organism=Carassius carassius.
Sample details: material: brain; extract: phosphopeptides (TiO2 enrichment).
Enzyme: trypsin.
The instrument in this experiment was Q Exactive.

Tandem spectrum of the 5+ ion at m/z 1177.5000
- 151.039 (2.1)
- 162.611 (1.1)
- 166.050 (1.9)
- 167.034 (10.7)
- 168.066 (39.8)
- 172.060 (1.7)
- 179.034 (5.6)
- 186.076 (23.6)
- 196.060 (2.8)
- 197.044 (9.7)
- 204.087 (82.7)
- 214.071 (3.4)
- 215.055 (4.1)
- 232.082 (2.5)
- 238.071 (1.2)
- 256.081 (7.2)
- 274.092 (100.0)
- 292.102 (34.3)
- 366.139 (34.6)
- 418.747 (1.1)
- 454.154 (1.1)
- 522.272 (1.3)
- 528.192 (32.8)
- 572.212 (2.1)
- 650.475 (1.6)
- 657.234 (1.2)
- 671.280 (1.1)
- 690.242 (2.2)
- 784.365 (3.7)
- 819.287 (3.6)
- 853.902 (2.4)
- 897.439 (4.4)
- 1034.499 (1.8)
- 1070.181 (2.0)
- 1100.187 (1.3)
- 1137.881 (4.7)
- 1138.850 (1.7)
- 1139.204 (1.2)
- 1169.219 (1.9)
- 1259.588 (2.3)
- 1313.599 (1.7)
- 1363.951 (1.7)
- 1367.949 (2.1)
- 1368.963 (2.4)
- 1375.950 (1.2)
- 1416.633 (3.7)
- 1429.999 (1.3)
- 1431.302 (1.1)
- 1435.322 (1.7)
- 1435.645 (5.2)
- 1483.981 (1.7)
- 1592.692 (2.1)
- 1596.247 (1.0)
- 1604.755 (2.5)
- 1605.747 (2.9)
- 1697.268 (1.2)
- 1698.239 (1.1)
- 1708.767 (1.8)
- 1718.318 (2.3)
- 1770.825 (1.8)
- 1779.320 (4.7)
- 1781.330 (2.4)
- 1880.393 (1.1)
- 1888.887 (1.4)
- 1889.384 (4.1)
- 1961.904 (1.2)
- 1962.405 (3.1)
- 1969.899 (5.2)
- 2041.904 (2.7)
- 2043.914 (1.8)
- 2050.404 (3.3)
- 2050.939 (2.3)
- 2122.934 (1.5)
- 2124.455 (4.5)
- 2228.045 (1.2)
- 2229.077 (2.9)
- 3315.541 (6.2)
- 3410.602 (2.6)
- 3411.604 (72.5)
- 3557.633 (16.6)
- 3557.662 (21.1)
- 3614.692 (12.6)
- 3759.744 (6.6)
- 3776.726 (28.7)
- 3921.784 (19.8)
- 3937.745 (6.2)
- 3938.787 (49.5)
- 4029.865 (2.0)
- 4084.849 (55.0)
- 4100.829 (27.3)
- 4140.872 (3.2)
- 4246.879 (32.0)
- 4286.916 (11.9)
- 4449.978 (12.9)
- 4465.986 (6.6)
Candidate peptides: {"TSHMDVLIHFEEGVLYEIDSKN[Glycan:HexNAc4Hex7Fuc1NeuAc2]ESC[Carbamidomethyl]KK": 0.90}
Mass error: +1.0 ppm
Bonds covered: 7 of 26
Annotation: ox NeuAc-H2O (274.092), ox HexNAc (204.087), Y1 (3411.604), Y4 (3938.787), ox HexNAc-2H2O (168.066), ox HexHexNAc (366.139), ox NeuAc (292.102), ox Hex2HexNAc (528.192), Y3 (3776.726), Y5 (4100.829), ox HexNAc-H2O (186.076), Y1+Fuc (3557.662), Y2 (3614.692), Y4^2 (1969.899), Y1^3 (1137.881), Y1+Fuc^2 (1779.320), b8 (897.439), Y3^2 iso1 (1889.384), b7 (784.365), b19 (2229.077), Y0^2 (1604.755), Y5^2 (2050.939), Y3^3 (1259.588), b5 (572.212), Y0^3 (1070.181), b9 (1034.499), Y4^3 (1313.599), Y3^2 (1888.887), y4 (522.272), ox HexHexNAcNeuAc (657.234), b6 (671.280)